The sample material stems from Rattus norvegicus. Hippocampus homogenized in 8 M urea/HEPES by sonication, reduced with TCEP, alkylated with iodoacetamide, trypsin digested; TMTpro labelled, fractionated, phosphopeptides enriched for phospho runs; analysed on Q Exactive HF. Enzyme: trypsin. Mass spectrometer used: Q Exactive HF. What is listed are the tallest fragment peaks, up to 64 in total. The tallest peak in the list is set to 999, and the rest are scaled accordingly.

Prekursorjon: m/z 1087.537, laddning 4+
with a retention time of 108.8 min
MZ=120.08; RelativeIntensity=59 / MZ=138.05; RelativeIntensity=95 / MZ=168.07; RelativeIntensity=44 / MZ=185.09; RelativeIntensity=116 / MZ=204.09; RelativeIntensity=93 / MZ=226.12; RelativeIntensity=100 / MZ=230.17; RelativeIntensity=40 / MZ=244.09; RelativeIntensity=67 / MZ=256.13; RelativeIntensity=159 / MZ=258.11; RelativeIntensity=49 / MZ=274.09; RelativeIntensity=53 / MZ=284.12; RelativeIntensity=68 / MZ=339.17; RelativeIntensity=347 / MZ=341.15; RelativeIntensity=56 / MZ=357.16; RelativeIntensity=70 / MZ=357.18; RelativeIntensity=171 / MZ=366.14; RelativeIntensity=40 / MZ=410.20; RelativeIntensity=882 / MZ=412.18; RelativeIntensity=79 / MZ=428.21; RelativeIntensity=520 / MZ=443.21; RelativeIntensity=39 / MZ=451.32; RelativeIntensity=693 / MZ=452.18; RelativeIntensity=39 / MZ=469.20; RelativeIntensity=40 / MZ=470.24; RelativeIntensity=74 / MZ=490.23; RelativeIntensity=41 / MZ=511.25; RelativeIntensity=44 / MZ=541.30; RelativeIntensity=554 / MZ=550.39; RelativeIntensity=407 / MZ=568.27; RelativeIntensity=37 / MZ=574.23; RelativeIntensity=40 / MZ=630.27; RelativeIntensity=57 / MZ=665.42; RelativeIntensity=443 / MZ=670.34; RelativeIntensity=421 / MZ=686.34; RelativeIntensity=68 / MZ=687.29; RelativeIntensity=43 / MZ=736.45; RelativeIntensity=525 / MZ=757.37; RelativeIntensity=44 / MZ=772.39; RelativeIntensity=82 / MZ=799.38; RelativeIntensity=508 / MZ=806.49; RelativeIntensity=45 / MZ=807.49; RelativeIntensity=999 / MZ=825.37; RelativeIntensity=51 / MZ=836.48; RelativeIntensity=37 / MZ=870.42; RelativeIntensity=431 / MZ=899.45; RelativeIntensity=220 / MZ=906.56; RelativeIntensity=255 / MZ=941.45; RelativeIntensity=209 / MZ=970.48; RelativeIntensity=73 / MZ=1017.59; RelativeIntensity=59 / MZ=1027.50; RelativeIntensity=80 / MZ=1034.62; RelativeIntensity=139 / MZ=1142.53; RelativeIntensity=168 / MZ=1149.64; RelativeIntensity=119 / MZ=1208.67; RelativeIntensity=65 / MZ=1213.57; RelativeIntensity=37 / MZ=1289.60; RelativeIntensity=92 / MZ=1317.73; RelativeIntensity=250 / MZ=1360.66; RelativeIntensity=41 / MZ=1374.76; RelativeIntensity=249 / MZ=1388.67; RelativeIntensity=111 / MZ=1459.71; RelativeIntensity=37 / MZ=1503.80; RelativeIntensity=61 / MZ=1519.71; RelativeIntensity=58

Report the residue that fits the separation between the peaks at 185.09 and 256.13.
Here the gap is 71.04, a match for alanine (A) with its residue mass of 71.04.

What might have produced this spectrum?
[+42.0106]-AAATALEEAAAPMGALC[+57.0215]GLVQDFVMGQQEGPADQVAADVK[+304.2071]
Reliability: confident, 99%

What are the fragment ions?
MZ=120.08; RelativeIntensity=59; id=F immonium / MZ=138.05; RelativeIntensity=95; id=? / MZ=168.07; RelativeIntensity=44; id=? / MZ=185.09; RelativeIntensity=116; id=b2 / MZ=204.09; RelativeIntensity=93; id=? / MZ=226.12; RelativeIntensity=100; id=internal GPA / MZ=230.17; RelativeIntensity=40; id=? / MZ=244.09; RelativeIntensity=67; id=internal QD / MZ=256.13; RelativeIntensity=159; id=b3 / MZ=258.11; RelativeIntensity=49; id=internal QE / MZ=274.09; RelativeIntensity=53; id=? / MZ=284.12; RelativeIntensity=68; id=internal EGP / MZ=339.17; RelativeIntensity=347; id=b4-H2O / MZ=341.15; RelativeIntensity=56; id=internal GPAD / MZ=357.16; RelativeIntensity=70; id=internal APMG / MZ=357.18; RelativeIntensity=171; id=b4 / MZ=366.14; RelativeIntensity=40; id=? / MZ=410.20; RelativeIntensity=882; id=b5-H2O / MZ=412.18; RelativeIntensity=79; id=internal QEGP / MZ=428.21; RelativeIntensity=520; id=b5 / MZ=443.21; RelativeIntensity=39; id=internal ALEE / MZ=451.32; RelativeIntensity=693; id=y1 / MZ=452.18; RelativeIntensity=39; id=? / MZ=469.20; RelativeIntensity=40; id=? / MZ=470.24; RelativeIntensity=74; id=internal PMGAL / MZ=490.23; RelativeIntensity=41; id=internal VQDF / MZ=511.25; RelativeIntensity=44; id=internal PADQV / MZ=541.30; RelativeIntensity=554; id=b6 / MZ=550.39; RelativeIntensity=407; id=y2 / MZ=568.27; RelativeIntensity=37; id=? / MZ=574.23; RelativeIntensity=40; id=? / MZ=630.27; RelativeIntensity=57; id=internal PMGALC[+57.0215] / MZ=665.42; RelativeIntensity=443; id=y3 / MZ=670.34; RelativeIntensity=421; id=b7 / MZ=686.34; RelativeIntensity=68; id=? / MZ=687.29; RelativeIntensity=43; id=? / MZ=736.45; RelativeIntensity=525; id=y4 / MZ=757.37; RelativeIntensity=44; id=? / MZ=772.39; RelativeIntensity=82; id=? / MZ=799.38; RelativeIntensity=508; id=b8 / MZ=806.49; RelativeIntensity=45; id=? / MZ=807.49; RelativeIntensity=999; id=y5 / MZ=825.37; RelativeIntensity=51; id=? / MZ=836.48; RelativeIntensity=37; id=? / MZ=870.42; RelativeIntensity=431; id=b9 / MZ=899.45; RelativeIntensity=220; id=? / MZ=906.56; RelativeIntensity=255; id=y6 / MZ=941.45; RelativeIntensity=209; id=b10 / MZ=970.48; RelativeIntensity=73; id=? / MZ=1017.59; RelativeIntensity=59; id=y7-NH3 / MZ=1027.50; RelativeIntensity=80; id=? / MZ=1034.62; RelativeIntensity=139; id=y7 / MZ=1142.53; RelativeIntensity=168; id=? / MZ=1149.64; RelativeIntensity=119; id=y8 / MZ=1208.67; RelativeIntensity=65; id=? / MZ=1213.57; RelativeIntensity=37; id=? / MZ=1289.60; RelativeIntensity=92; id=? / MZ=1317.73; RelativeIntensity=250; id=y10 / MZ=1360.66; RelativeIntensity=41; id=? / MZ=1374.76; RelativeIntensity=249; id=y11 / MZ=1388.67; RelativeIntensity=111; id=? / MZ=1459.71; RelativeIntensity=37; id=? / MZ=1503.80; RelativeIntensity=61; id=y12 / MZ=1519.71; RelativeIntensity=58; id=?

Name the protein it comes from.
MMS19 nucleotide excision repair protein (Mms19, M0R6T4), residues 2 to 41; it is shared, with other genes numbering 1.

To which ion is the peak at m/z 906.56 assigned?
The ion at m/z 906.56 is y6, corresponding to the last 6 residues (VAADVK), charge 1+.